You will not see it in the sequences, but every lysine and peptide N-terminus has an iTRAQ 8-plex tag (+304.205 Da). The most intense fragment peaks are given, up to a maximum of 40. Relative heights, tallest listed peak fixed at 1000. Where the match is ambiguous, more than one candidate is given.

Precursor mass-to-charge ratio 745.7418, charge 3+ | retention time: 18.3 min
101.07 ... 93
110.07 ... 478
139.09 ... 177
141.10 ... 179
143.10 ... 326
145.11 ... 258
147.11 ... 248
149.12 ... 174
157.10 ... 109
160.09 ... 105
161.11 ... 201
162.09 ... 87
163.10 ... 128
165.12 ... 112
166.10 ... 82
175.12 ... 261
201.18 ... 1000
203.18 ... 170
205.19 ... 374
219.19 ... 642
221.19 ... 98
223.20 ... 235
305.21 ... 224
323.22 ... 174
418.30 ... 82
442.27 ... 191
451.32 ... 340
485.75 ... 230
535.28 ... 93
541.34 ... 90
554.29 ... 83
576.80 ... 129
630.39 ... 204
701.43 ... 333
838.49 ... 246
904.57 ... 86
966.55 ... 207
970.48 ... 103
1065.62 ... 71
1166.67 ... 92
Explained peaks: [(101.07, "immonium Q"), (110.07, "immonium H"), (175.12, "y1"), (305.21, "cleaved tag"), (442.27, "b1"), (485.75, "b6(2+)"), (535.28, "b7(2+)"), (541.34, "b2"), (576.80, "b8-H2O(2+)"), (630.39, "y6"), (701.43, "y7"), (838.49, "y8"), (966.55, "y9"), (970.48, "b6"), (1065.62, "y10"), (1166.67, "y11")]
Possible peptides:
1) HVEEGNVTVQHAALSALR: 0.99
Modified residues: only the fixed ones; Chemical formula: C89[13C]7H159N30[15N]O30; Calculated mass: 2234.2074 Da; Share of listed intensity explained: 36%; Bonds covered: 10 of 17; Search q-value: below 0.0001; Order not fixed by the main ion series: E3-N6, A13-L17

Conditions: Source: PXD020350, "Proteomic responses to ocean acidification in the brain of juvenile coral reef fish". Taxon: Acanthochromis polyacanthus. Sample details: material: whole brain; time: juvenile, 5 weeks old; extract: protein, tryptic peptides, SCX fractionated; mixed channels: control and elevated CO2 (short-term, long-term, inter-generational) for sensitive and tolerant parental phenotypes. The peptides come from proteins digested with trypsin. Measured on Q Exactive HF.